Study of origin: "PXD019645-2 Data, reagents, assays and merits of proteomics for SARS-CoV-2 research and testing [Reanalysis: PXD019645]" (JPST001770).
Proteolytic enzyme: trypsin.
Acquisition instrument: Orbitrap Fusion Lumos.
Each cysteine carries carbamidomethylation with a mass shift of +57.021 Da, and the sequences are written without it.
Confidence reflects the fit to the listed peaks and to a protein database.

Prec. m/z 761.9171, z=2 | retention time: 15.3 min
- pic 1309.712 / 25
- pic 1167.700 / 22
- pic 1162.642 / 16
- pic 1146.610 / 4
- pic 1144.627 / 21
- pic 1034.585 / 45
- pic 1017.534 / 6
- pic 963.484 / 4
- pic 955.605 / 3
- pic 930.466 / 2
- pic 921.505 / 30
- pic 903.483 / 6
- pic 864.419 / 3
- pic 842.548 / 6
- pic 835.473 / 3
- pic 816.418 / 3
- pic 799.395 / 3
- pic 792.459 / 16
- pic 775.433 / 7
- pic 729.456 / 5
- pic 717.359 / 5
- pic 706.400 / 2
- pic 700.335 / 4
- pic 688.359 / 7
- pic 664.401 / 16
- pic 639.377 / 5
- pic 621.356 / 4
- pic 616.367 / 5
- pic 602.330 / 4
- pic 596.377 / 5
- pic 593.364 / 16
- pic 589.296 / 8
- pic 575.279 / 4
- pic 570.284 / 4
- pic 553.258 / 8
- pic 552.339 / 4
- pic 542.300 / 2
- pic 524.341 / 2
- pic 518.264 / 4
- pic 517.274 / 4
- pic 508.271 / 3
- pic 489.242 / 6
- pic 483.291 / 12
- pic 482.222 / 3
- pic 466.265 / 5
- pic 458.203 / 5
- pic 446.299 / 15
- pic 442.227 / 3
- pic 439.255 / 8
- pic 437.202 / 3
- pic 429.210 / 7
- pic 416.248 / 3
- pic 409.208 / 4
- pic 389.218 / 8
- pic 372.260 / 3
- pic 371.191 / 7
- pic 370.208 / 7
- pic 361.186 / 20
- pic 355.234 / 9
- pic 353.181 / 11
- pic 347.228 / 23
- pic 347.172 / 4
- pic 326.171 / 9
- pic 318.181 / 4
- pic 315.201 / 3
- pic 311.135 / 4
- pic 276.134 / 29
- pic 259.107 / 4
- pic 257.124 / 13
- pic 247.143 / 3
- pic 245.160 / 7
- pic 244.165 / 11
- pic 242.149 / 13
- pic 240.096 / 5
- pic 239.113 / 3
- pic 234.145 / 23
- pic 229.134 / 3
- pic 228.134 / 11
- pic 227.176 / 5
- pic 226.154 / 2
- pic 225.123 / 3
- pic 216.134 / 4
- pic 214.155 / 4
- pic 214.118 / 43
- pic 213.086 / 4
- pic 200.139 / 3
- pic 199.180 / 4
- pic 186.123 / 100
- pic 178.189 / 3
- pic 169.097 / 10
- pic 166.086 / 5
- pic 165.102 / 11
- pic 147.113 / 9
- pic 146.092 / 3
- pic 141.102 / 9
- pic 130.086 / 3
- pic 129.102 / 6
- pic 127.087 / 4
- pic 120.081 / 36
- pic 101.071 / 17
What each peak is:
mz,ion
101.071,imm. Q
120.081,imm. F
129.102,y1-18
130.086,y1-17
147.113,y1
186.123,a2
214.118,b2
214.155,internal QL-28
216.134,y2-18
234.145,y2
242.149,internal QL
247.143,internal VF
276.134,internal FQ
318.181,internal AFV
347.172,internal QAF
347.228,y3
353.181,internal QLE-18
361.186,b3
371.191,internal QLE
389.218,internal FQL
442.227,internal LEQA
446.299,y4
489.242,b4
593.364,y5
602.330,b5
664.401,y6
775.433,y7-17
792.459,y7
903.483,y8-18
921.505,y8
930.466,b8
1034.585,y9
1144.627,y10-18
1162.642,y10
1309.712,y11
ID: NVFQLEQAFVLSK (99%)
Modified residues: none
Theoretical neutral mass: 1521.8191 Da
Precursor mass error: +0.3 ppm
Cleavages seen: 11 of 12
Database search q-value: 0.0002
Observed mass: 1521.820 Da